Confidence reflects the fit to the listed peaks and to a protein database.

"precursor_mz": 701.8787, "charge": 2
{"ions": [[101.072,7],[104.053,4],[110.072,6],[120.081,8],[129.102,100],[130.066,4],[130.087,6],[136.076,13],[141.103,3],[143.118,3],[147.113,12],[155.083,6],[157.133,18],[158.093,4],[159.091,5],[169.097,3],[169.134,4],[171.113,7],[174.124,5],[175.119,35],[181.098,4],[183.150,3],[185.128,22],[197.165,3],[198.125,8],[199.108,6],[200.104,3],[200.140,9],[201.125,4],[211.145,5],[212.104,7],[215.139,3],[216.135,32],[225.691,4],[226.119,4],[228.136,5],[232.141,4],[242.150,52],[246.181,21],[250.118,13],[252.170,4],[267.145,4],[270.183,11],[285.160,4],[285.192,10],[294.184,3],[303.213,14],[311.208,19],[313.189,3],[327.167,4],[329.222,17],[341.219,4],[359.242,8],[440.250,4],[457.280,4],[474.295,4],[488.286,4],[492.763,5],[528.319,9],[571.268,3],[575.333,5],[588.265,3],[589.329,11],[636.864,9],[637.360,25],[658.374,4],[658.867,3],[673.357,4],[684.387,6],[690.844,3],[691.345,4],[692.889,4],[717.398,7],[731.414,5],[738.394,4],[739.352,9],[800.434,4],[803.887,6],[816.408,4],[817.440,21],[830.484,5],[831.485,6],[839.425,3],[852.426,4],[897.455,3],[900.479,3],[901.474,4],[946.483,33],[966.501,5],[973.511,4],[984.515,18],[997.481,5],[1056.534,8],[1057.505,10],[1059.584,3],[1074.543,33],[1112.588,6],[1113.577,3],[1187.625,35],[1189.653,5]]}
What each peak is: y1 (175.119), y3 (359.242), y4 (488.286), y5 (589.329), y7 (817.440), y8 (946.483), y9 (1074.543), y10 (1187.625), y11²⁺ (658.374), b2 (216.135), b3 (329.222), b4 (457.280), y1-NH3 (158.093), y9-H2O (1056.534), y9-NH3 (1057.505), b2-H2O (198.125), b2-NH3 (199.108), b3-H2O (311.208), b4-NH3 (440.250), b8-H2O (897.455), parent-H2O²⁺ (692.889), immonium Q (101.072)
ID: SKLQEDLTEAIR, probability 90%
Modifications: none
Molecular formula: C59H103N17O22
Calculated mass: 1401.7464 Da
Intensity explained: 33%
Bonds covered: 9 of 11
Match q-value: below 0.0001
Measured neutral mass: 1401.743 Da
Stretches of unproven order: D6-L7, A10-I11

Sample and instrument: Taxonomy: Streptomyces peucetius subsp. caesius. Digestion enzyme: trypsin. Spectra were recorded on Q Exactive HF using HCD fragmentation.